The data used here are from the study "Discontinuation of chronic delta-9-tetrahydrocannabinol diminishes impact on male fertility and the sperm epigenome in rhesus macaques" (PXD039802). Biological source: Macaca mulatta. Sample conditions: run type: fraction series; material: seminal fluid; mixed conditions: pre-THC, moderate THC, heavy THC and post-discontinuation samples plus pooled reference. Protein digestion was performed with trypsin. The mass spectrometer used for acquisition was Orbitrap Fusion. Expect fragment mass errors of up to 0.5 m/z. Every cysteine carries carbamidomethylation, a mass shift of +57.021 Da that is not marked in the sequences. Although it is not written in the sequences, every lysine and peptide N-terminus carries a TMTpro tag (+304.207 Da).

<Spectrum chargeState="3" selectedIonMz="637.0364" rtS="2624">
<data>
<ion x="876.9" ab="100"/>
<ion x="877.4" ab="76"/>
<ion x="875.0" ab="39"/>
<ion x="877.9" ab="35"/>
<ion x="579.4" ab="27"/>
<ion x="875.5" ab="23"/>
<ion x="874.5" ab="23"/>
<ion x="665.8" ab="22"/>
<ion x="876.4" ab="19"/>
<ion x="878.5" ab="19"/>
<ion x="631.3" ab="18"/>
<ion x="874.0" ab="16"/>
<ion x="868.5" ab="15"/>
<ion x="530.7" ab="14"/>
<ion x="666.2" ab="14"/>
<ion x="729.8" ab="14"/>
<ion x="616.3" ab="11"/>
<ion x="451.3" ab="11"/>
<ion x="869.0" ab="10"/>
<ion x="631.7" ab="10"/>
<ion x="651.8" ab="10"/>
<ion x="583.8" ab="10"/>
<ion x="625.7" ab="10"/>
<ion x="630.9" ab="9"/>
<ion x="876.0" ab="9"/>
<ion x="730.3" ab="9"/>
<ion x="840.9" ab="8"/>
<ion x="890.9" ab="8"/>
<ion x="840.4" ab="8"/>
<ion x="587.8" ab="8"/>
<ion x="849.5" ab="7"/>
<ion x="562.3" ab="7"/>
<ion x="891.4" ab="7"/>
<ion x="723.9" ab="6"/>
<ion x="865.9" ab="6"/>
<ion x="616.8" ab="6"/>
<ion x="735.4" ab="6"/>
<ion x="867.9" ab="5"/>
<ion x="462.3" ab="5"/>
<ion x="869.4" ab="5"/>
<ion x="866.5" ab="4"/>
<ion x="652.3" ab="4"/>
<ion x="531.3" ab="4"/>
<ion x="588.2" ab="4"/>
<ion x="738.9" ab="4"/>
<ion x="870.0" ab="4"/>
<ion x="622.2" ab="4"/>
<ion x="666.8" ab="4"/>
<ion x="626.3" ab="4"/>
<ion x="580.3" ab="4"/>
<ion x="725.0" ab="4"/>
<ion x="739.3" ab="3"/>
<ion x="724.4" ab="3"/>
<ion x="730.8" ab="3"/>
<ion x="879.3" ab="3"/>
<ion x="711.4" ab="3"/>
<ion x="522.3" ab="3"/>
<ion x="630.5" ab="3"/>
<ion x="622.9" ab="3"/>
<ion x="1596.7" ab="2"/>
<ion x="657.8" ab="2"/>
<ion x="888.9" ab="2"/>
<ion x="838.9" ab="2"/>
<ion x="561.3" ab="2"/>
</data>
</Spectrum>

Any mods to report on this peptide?
None.

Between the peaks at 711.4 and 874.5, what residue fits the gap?
Peak-to-peak difference 163.1; matches tyrosine (Y), residue mass 163.1.

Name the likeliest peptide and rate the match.
RLHYGENGVQK
Certainty: confident

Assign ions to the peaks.
451.3 y1
530.7 b6(2+)
561.3 y2-H2O
562.3 y2-NH3
579.4 y2
580.3 y2 13C
587.8 b7(2+)
616.3 b8(2+)
631.3 precursor-H2O(3+)
665.8 b9(2+)
711.4 b3
729.8 b10(2+)
735.4 y4
849.5 y5
874.5 b4

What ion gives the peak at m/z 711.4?
For m/z 711.4, the assignment is b3: the first 3 residues (RLH), charge 1+.

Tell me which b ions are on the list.
b3, b4, b6, b7, b8, b9 and b10.